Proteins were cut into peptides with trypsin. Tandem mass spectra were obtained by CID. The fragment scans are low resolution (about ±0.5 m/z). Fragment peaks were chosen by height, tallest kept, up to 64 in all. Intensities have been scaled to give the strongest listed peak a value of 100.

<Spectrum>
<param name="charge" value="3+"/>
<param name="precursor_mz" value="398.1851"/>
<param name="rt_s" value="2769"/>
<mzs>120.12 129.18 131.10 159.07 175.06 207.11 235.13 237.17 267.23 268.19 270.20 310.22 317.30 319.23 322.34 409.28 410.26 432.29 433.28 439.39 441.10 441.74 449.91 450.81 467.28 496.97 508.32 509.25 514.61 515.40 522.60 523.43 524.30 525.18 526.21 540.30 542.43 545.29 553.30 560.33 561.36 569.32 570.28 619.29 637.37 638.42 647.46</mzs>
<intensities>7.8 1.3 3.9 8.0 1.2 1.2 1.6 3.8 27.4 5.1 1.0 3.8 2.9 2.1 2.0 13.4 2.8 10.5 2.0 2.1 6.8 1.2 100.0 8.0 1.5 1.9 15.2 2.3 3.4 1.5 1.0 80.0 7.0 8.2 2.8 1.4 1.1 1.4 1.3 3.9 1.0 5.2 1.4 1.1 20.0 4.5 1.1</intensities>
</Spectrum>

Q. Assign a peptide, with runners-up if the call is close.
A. FFDDVHNNGK, 99%

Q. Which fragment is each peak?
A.
267.23 a2
432.29 y4
433.28 y4 13C
449.91 y8 2+
523.43 y9 2+
525.18 b4
526.21 b4 13C
569.32 y5
570.28 y5 13C

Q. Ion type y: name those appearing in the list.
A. y4, y5, y8 and y9.

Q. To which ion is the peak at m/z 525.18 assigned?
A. The m/z 525.18 peak is b4, meaning the first 4 residues (FFDD), charge 1+.

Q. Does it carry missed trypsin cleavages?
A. Zero missed sites.

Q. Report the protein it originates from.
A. AAA family ATPase (AZI86_07710, A0A150WRA7, Bdellovibrio bacteriovorus), residues 74 to 83 (shared; other genes: 1).